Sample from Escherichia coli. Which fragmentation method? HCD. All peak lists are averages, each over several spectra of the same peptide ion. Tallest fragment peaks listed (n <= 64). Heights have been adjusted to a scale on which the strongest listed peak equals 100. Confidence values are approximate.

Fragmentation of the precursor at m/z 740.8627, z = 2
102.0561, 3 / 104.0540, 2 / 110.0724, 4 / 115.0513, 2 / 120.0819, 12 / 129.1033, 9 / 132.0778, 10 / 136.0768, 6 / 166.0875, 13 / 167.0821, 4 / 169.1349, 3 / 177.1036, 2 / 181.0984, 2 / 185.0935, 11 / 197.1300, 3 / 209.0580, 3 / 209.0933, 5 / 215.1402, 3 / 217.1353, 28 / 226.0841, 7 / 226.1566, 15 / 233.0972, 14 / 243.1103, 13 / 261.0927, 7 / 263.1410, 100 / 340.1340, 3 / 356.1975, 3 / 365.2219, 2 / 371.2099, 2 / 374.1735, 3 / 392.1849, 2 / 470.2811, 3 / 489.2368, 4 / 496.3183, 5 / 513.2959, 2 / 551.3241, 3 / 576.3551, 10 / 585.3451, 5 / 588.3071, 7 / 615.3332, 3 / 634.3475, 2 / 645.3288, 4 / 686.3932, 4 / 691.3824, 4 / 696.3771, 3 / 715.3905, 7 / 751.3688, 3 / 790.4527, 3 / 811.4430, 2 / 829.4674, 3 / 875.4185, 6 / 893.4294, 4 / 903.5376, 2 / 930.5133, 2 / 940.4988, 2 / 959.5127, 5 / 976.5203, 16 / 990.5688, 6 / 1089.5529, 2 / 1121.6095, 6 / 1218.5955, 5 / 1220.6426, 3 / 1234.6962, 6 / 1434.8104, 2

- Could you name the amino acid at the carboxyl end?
  F, phenylalanine.

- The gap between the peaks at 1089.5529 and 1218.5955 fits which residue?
  With a residue mass of 129.0426, glutamate (E) matches the gap of 129.0426.

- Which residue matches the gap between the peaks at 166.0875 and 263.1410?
  Observed difference: 97.0535. Matching residue: proline (P). Residue mass: 97.0528.

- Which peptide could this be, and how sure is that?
  EMPFPKYPVEPF (firm, 99%)

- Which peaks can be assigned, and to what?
  a1+ 102.0561; Imm-M 104.0540; Imm-F 120.0819; Imm-Y 136.0768; y1+ 166.0875; internal-PV-CO 169.1349; internal-PV 197.1300; internal-PK 226.1566; a2+ 233.0972; b2+ 261.0927; y2+ 263.1410; b3-H2O+ 340.1340; y3-H2O+ 374.1735; y3+ 392.1849; internal-PFPK 470.2811; internal-YPVE 489.2368; internal-PKYPV 585.3451; y5+ 588.3071; y6+ 751.3688; b7-H2O+ 875.4185; b7+ 893.4294; y8+ 976.5203; b9+ 1089.5529; b10+ 1218.5955; y10+ 1220.6426

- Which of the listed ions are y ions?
  y1, y2, y3, y5, y6, y8 and y10.

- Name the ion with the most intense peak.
  The peak at m/z 263.1410 is assigned to y2+, which represents the last 2 residues (PF), charge 1+.

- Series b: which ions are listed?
  b2, b7, b9 and b10.

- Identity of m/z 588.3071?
  At m/z 588.3071 the ion is y5+, which denotes the last 5 residues (PVEPF), charge 1+.